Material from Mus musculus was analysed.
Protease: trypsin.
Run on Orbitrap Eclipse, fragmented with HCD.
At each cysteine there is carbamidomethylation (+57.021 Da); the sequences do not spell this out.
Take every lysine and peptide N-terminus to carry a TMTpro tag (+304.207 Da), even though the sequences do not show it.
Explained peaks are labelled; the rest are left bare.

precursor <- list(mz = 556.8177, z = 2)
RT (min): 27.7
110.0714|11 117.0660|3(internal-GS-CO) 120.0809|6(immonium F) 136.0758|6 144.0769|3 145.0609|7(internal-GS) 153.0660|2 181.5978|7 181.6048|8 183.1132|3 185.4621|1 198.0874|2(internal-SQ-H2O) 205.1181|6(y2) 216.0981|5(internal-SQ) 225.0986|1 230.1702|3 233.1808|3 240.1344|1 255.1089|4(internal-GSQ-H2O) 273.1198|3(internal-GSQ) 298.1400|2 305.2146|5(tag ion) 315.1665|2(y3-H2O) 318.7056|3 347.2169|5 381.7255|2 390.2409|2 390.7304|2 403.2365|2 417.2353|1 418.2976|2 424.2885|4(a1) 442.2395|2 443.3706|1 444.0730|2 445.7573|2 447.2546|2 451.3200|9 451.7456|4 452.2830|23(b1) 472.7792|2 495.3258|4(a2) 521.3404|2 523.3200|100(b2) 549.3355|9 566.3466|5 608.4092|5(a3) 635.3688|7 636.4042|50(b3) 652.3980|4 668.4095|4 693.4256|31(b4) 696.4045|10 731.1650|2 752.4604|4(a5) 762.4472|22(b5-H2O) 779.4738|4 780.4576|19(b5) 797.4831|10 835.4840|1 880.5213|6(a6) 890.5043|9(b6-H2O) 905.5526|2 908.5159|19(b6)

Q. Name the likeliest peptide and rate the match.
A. FAIGSQVS, probability 99%